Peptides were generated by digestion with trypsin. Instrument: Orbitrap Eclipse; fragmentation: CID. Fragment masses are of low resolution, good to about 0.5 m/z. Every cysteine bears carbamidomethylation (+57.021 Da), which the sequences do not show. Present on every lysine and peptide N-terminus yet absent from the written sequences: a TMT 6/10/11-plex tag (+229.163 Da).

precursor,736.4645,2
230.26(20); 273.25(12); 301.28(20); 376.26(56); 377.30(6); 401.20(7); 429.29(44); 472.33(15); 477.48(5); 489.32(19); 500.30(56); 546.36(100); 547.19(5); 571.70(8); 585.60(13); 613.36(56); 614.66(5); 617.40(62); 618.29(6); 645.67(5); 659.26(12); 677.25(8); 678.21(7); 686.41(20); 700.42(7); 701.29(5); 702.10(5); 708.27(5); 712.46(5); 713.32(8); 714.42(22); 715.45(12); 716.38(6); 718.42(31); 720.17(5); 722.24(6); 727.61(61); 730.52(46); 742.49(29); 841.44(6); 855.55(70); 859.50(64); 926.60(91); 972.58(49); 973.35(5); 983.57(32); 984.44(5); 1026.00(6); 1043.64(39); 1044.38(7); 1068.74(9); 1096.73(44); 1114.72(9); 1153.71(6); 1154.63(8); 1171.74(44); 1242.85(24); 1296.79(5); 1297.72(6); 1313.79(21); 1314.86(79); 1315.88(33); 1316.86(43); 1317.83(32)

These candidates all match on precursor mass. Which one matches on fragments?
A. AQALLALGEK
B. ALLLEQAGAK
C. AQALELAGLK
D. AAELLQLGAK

C fits best. Matching the b and y ions to the spectrum gives 10 for A, 5 for B, 18 for C and 10 for D.

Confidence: 0.99
Fragment annotation: 546.36: y3 | 926.60: b7 | 855.55: b6 | 859.50: y6 | 617.40: y4 | 727.61: parent-H2O++ | 613.36: b4 | 500.30: b3 | 376.26: y1 | 972.58: y7 | 730.52: y5 | 1171.74: y9 | 1096.73: b9 | 429.29: b2 | 1043.64: y8 | 983.57: b8 | 742.49: b5 | 714.42: a5 | 301.28: b1 | 489.32: y2 | 472.33: a3 | 273.25: a1 | 1068.74: a9 | 1154.63: y9-NH3 | 401.20: a2 | 618.29: y4 iso1 | 1153.71: y9-H2O | 841.44: y6-H2O | 377.30: y1 iso1 | 547.19: y3 iso1 | 712.46: y5-H2O | 984.44: b8 iso1